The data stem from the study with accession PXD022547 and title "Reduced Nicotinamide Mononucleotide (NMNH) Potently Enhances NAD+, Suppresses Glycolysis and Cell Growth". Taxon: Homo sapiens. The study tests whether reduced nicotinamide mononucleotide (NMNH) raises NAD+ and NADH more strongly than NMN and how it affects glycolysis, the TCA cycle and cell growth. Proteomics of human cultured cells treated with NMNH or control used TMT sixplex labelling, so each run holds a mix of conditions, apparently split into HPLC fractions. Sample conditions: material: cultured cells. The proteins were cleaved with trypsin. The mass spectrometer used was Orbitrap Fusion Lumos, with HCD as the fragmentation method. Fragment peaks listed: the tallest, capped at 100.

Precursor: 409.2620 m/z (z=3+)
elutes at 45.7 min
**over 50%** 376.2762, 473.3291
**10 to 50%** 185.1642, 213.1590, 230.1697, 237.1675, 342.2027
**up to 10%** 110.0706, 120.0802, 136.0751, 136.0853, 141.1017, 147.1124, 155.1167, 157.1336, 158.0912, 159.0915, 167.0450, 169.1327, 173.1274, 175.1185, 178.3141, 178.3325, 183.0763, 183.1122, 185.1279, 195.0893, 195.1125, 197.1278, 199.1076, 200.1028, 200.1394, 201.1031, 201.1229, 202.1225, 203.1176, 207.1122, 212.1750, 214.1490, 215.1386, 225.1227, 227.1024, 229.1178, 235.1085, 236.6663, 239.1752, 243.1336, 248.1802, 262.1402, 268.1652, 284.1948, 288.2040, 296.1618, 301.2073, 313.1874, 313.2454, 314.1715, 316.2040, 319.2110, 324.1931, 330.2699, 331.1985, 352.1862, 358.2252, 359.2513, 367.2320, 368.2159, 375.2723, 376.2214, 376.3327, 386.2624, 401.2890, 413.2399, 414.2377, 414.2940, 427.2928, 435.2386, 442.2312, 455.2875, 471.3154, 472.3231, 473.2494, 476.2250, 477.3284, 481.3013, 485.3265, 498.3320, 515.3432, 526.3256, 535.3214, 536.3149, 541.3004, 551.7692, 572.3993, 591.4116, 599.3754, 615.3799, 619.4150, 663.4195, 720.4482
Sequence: LVEIAQVPK[TMT6plex] (0.99)
PTMs: a TMT 6/10/11-plex tag on K9
Chemical formula: C54[13C]4H101N12[15N]O15
Mass error: -0.2 ppm
Matched intensity: 72%
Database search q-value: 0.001
Source protein: UTP--glucose-1-phosphate uridylyltransferase (UGP2, Q16851)
Order not shown by the fragments: L1-V2
Peak assignments: 157.1336 -> IA-CO internal, 169.1327 -> VP-CO internal, 185.1279 -> IA internal, 185.1642 -> a2, 197.1278 -> VP internal, 200.1028 -> AQ internal, 201.1229 -> VE-CO internal, 213.1590 -> b2, 215.1386 -> EI-CO internal, 225.1227 -> EI-H2O internal, 229.1178 -> VE internal, 230.1697 -> cleaved tag, 237.1675 -> y2++, 243.1336 -> EI internal, 296.1618 -> EIA-H2O internal, 313.1874 -> IAQ internal, 314.1715 -> EIA internal, 324.1931 -> b3-H2O, 342.2027 -> b3, 359.2513 -> y1-NH3, 376.2762 -> y1, 413.2399 -> VEIA internal, 427.2928 -> a4, 442.2312 -> EIAQ internal, 455.2875 -> b4, 473.3291 -> y2, 498.3320 -> a5, 526.3256 -> b5, 572.3993 -> y3